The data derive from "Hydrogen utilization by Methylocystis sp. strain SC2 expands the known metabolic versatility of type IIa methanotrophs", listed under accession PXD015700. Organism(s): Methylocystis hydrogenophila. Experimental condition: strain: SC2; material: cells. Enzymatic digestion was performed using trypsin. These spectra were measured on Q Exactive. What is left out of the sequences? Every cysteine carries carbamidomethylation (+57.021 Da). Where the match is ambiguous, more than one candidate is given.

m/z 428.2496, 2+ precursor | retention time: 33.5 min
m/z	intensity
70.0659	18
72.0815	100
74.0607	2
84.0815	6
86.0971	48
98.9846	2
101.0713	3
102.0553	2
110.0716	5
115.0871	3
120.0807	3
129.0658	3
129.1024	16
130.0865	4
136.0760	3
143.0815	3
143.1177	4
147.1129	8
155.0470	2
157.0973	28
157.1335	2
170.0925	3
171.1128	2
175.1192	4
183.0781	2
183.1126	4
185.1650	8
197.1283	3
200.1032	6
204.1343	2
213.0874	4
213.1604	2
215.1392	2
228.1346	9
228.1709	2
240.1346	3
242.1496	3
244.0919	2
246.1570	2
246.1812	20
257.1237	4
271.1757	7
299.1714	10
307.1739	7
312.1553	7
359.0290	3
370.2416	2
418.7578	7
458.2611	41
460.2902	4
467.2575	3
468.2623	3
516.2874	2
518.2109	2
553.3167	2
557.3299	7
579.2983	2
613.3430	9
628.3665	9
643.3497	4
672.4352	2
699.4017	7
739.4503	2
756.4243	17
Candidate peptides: {"VGAAVPDVK": 0.99}
Theoretical neutral mass: 854.4862 Da | Explained intensity: 69% | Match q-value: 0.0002 | Neutral mass: 854.485 Da | Order taken from the database: P6-D7
Marked peaks:
y1 +K 147.1129
y2 +V 246.1812
y4 +PD 458.2611
y5 +V 557.3299
y6 +A 628.3665
y7 +A 699.4017
y8 +G 756.4243
b2 +VG 157.0973
b3 +A 228.1346
b4 +A 299.1714
y1-NH3 130.0865
y2-H2O 228.1709
a2 129.1024
a4 271.1757
internal GA-CO 101.0713
internal AA-CO 115.0871
internal GA 129.0658
internal AA 143.0815
internal AV-CO 143.1177
internal AV 171.1128
internal VP 197.1283
internal GAA 200.1032
internal PD 213.0874
internal AAV 242.1496
internal VPD 312.1553
Imm-P 70.0659
Imm-V 72.0815
Imm-K-NH3 84.0815